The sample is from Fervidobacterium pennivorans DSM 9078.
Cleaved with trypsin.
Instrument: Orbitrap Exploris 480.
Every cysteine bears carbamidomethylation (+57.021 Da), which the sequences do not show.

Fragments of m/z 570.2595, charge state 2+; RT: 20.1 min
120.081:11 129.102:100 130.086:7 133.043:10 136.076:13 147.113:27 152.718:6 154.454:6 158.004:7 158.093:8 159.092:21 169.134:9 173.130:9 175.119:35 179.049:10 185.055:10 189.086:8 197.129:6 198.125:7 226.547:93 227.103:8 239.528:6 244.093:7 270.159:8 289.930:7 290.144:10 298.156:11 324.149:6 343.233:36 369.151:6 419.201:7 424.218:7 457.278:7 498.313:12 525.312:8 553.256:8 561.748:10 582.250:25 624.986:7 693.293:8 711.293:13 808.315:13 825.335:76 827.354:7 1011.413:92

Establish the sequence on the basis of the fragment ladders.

A neutral mass of 1138.504 Da follows from the precursor at m/z 570.2595 with charge 2+.

y series (read from the C-terminus; start 19.018, water plus a proton):
y1 175.119: +156.101 = R
y2 290.144: +115.025 = D
y4 582.250: +292.106 = a gap that could be E + Y
y5 711.293: +129.043 = E
y6 825.335: +114.042 = N
y7 1011.413: +186.078 = W
Subtracting the last y ion from MH+: 128.10 = K

These singly charged ions give only part of the sequence: KWNE(292.106 Da)DR.

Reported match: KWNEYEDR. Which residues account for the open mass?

YE weighs 292.106, for the gap of 292.106.
Whole peptide: calculated 1138.504 Da, measured 1138.504.

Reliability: 99%
Fragment assignments:
- Y immonium, 136.08
- y1-NH3, 158.09
- W immonium, 159.09
- y1, 175.12
- internal NE, 244.09
- y2, 290.14
- b2-NH3, 298.16
- precursor-NH3(2+), 561.75
- y4, 582.25
- y5, 711.29
- y6-NH3, 808.32
- y6, 825.34
- y7, 1011.41